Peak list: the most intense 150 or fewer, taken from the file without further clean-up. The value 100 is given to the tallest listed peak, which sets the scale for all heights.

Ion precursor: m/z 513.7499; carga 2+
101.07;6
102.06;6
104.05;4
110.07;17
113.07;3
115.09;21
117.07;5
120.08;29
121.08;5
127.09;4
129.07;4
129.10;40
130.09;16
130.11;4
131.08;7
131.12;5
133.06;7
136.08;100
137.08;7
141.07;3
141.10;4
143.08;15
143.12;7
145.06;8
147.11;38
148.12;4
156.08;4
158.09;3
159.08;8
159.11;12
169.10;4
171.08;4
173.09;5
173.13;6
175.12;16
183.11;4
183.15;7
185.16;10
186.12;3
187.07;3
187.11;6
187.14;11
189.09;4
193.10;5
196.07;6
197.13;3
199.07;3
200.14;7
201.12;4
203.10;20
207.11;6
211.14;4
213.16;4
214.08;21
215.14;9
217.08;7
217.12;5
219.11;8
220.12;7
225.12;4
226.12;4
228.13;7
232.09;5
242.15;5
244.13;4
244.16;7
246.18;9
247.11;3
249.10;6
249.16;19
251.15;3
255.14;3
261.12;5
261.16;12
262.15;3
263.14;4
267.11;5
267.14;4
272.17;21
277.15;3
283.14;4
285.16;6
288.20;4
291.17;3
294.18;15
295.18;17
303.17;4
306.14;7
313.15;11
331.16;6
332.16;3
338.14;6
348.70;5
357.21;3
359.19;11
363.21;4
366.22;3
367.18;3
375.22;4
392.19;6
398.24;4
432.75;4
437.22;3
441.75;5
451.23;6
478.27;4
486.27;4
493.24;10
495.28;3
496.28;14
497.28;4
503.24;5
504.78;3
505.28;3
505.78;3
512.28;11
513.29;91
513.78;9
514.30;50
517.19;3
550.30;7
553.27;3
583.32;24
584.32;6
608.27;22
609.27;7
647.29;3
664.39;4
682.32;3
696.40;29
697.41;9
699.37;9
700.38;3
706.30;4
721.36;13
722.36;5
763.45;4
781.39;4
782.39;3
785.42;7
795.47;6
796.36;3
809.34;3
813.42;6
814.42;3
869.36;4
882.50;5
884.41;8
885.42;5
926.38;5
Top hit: AAYIDTMNK [near certain, 99%]
Modified residues: none
Chemical formula: C44H71N11O15S
Error: +0.1 ppm
Bonds covered: 7 of 8
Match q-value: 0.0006
Assignments: 104.05 -> imm(M); 115.09 -> a2+; 129.10 -> y1-H2O+; 130.09 -> y1-NH3+; 130.11 -> y1-H2O+ iso1; 136.08 -> imm(Y); 137.08 -> imm(Y) iso1; 143.08 -> b2+; 147.11 -> y1+; 148.12 -> y1+ iso1; 244.13 -> y2-NH3+; 261.16 -> y2+; 306.14 -> b3+; 392.19 -> y3+; 493.24 -> y4+; 608.27 -> y5+; 609.27 -> y5+ iso1; 721.36 -> y6+; 722.36 -> y6+ iso1; 884.41 -> y7+; 885.42 -> y7+ iso1

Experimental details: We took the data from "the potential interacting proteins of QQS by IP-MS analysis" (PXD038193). Sample origin: Arabidopsis thaliana. Sample details: material: anthers; time: flower stage 12-15; genotype: QQS overexpression (35S:QQS-GFP); extract: anti-GFP immunoprecipitation. Proteolysis: trypsin. Note that the data were acquired on LTQ with HCD fragmentation.